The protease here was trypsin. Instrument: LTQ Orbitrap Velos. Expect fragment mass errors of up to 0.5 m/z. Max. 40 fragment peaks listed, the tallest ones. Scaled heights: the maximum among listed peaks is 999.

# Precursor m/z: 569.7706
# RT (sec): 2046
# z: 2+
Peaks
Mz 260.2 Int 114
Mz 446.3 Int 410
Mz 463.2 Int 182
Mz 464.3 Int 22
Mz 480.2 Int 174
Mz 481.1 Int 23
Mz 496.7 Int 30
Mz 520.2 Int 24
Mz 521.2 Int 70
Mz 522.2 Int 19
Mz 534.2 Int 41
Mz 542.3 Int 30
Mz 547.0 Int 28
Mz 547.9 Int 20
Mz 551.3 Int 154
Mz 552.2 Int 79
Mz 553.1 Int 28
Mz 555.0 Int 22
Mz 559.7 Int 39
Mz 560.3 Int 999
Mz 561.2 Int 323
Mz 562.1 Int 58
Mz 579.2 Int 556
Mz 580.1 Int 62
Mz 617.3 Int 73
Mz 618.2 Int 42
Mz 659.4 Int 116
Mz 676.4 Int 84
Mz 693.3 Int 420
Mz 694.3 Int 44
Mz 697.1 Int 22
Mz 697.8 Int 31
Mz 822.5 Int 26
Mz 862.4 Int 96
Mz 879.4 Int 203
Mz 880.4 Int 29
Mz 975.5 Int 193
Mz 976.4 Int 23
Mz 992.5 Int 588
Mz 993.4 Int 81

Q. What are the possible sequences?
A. VCNYVNWIQ [secure, 99%]

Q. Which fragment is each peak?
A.
260.2  y2
446.3  y3
463.2  b4-NH3
464.3  b4-NH3 13C
480.2  b4
481.1  b4 13C
542.3  y4-H2O
551.3  a5
560.3  y4
579.2  b5
580.1  b5 13C
659.4  y5
676.4  b6-NH3
693.3  b6
694.3  b6 13C
822.5  y6
862.4  b7-NH3
879.4  b7
880.4  b7 13C
975.5  b8-NH3
976.4  b8-NH3 13C
992.5  b8
993.4  b8 13C

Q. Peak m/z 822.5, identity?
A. The signal at m/z 822.5 corresponds to y6, namely the last 6 residues (YVNWIQ), charge 1+.

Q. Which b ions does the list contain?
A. b4, b5, b6, b7 and b8.

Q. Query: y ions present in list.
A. y2, y3, y4, y5 and y6.